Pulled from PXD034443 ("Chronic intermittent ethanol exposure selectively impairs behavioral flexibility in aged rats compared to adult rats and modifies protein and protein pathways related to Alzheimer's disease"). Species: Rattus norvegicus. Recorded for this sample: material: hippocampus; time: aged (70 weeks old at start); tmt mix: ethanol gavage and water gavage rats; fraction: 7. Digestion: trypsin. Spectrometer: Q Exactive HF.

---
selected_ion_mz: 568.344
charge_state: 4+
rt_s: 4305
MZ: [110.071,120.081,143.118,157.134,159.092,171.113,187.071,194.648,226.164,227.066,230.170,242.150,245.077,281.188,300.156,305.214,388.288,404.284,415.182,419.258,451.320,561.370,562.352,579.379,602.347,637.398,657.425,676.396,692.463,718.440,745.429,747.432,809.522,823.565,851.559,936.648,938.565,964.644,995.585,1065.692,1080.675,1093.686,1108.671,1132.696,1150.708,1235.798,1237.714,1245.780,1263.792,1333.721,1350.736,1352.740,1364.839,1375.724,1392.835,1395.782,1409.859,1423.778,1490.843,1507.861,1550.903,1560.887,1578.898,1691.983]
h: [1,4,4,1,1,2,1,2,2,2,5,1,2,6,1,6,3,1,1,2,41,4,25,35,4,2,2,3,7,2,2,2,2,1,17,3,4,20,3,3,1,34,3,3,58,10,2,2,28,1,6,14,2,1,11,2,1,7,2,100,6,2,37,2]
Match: [TMTpro]-NK[TMTpro]LEGLEDALQK[TMTpro] 99%
PTMs: a TMTpro tag on the N-terminus, a TMTpro tag on K2 and a TMTpro tag on K12
Theoretical neutral mass: 2269.3463 Da
Share of listed intensity explained: 84%
Observed mass: 2269.347 Da
Order not shown by the fragments: none
Interpreted peaks:
- internal-GL-CO, 143.118
- internal-GL, 171.113
- internal-EG, 187.071
- y1++, 226.164
- internal-ED-H2O, 227.066
- internal-LQ, 242.150
- internal-ED, 245.077
- internal-LEG, 300.156
- cleaved tag, 305.214
- internal-GLED, 415.182
- b1, 419.258
- y1, 451.320
- y2-H2O, 561.370
- y2-NH3, 562.352
- y2, 579.379
- y3, 692.463
- b8-H2O++, 745.429
- a2, 823.565
- b2, 851.559
- a3, 936.648
- b3, 964.644
- a4, 1065.692
- b4, 1093.686
- b5-H2O, 1132.696
- b5, 1150.708
- a6, 1235.798
- b6-H2O, 1245.780
- b6, 1263.792
- a7, 1364.839
- b7, 1392.835
- b8-NH3, 1490.843
- b8, 1507.861
- a9, 1550.903
- b9-H2O, 1560.887
- b9, 1578.898
- b10, 1691.983